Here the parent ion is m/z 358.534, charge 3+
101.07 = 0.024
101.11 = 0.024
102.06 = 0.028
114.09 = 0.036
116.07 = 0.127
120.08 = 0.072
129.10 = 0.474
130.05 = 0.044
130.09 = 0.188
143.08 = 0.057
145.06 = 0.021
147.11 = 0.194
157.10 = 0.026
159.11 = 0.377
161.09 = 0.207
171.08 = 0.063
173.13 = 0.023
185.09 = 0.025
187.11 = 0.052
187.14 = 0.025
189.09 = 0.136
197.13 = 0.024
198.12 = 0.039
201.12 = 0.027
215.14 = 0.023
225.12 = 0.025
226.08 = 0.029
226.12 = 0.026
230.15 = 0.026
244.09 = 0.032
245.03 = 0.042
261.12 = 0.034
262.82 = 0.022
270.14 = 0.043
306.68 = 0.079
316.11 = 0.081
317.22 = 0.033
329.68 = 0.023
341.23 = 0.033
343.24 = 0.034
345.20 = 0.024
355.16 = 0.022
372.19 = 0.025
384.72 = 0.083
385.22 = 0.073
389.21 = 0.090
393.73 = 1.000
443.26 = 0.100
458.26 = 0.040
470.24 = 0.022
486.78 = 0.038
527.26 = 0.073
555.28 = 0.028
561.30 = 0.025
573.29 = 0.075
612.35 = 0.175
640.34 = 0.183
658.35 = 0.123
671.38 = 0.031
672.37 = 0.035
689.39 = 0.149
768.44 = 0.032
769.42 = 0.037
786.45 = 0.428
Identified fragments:
147.11 y1
317.22 y3
159.11 y3++
689.39 y6
345.20 y6++
786.45 y7
393.73 y7++
262.82 y7+++
443.26 y8++
486.78 y9++
189.09 b2
129.10 y1-H2O
130.09 y1-NH3
671.38 y6-H2O
672.37 y6-NH3
768.44 y7-H2O
769.42 y7-NH3
384.72 y7-H2O++
385.22 y7-NH3++
171.08 b2-H2O
270.14 b3-H2O
161.09 a2
157.10 internal PS-CO
185.09 internal PS
187.11 internal SV
197.13 internal VP
470.24 internal PSRE
527.26 internal PSREG
640.34 internal PSREGL
101.11 immonium K
102.06 immonium E
Candidate: TSVPSREGLK - near certain
Calculated monoisotopic mass: 1072.5877 Da
Intensity explained: 73%
Bonds covered: 6 of 9
Organism: Homo sapiens
Neutral mass: 1072.580 Da

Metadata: The origin of the sample is Homo sapiens. The peptides come from proteins digested with trypsin. Fragmentation was carried out by HCD.